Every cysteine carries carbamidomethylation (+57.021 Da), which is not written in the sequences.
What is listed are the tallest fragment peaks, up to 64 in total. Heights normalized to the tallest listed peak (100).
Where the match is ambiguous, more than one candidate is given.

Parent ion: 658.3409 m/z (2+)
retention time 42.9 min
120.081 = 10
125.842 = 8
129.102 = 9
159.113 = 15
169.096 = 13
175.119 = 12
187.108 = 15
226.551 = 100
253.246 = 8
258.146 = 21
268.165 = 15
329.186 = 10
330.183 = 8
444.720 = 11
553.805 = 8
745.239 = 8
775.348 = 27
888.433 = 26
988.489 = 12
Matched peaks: 175.119: y1+, 775.348: y7+, 888.433: y8+, 444.720: y8++, 187.108: b2+, 258.146: b3+, 329.186: b4+, 169.096: b2-H2O+, 159.113: a2+, 120.081: F immonium
Best hit: SVAAVIGHDFGSR - 0.99
PTMs: none | Calculated monoisotopic mass: 1314.6680 Da | Bonds covered: 6 of 12 | Protein: AB hydrolase-1 domain-containing protein (FOMPIDRAFT_93907, S8EWU6) | Residues: 111-123 | Order not fixed by the main ion series: S1-V2, G7-S12

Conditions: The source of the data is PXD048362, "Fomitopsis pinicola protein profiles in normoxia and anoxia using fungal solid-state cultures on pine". Species: Fomitopsis pinicola. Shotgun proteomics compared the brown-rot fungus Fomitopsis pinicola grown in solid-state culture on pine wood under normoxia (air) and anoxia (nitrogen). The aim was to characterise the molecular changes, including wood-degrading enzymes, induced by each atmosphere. Digest: trypsin. Instrument: Orbitrap Exploris 480.